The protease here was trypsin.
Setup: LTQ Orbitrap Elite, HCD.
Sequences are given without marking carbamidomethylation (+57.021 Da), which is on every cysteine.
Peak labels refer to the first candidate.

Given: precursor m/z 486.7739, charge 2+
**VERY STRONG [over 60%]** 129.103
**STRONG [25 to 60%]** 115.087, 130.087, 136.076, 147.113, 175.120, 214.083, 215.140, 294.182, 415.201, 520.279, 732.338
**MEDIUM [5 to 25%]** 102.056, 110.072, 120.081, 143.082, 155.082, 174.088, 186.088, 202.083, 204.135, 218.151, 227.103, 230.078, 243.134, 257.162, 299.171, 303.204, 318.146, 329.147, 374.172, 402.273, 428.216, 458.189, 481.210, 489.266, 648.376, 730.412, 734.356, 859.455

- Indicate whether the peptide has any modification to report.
  No.

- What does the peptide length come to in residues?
  9 amino acid residues.

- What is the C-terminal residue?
  K, lysine.

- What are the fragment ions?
  E immonium = 102.056, y1-H2O = 129.103, y1-NH3 = 130.087, y1 = 147.113, y2 = 204.135, a2 = 215.140, b2 = 243.134, y3 = 303.204, DNV internal = 329.147, y4 = 402.273, DNVV internal = 428.216, EDNV internal = 458.189, y7 = 730.412, y8 = 859.455

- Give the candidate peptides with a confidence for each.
  IEDNVVVGK
Estimated confidence: 99%

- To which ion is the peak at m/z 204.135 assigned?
  The peak at m/z 204.135 is the ion y2, which here means the last 2 residues (GK), charge 1+.